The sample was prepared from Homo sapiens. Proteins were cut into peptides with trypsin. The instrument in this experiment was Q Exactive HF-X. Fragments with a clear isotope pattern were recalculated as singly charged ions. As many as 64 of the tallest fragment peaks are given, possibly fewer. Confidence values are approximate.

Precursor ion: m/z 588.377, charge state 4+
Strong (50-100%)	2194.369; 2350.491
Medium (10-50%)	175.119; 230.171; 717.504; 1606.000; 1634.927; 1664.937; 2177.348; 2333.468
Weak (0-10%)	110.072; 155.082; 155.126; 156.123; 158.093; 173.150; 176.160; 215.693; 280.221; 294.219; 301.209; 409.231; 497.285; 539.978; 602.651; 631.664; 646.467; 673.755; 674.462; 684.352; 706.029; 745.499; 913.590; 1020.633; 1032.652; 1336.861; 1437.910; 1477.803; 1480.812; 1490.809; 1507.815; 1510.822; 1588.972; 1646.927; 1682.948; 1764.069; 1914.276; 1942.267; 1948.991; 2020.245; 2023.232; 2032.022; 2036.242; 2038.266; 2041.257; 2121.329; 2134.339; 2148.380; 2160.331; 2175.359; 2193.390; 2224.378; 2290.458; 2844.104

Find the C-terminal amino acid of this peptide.
R, arginine.

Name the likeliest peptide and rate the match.
[TMT6plex]-K[TMT6plex]SAPATGGVK[TMT6plex]K[TMT6plex]PHR, probability 99%

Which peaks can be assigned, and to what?
y1 175.119; y3 409.231; y8 1336.861; y9 1437.910; y11 1606.000; y13 1764.069; b1^2 294.219; b2 674.462; b3 745.499; b5 913.590; b11 1942.267; y1-17 158.093; y11-17 1588.972; a2 646.467; a3 717.504; a11 1914.276; precursor 2350.491; H immonium 110.072; tag ion 230.171

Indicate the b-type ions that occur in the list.
b1, b2, b3, b5 and b11.

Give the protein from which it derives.
Histone H3.1 (H3C1, P68431), residues 28 to 41; the same sequence is also encoded elsewhere (other genes: 3).

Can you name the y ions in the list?
y1, y3, y8, y9, y11 and y13.

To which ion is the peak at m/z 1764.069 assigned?
Peak m/z 1764.069 -> y13: the last 13 residues (SAPATGGVKKPHR), charge 1+.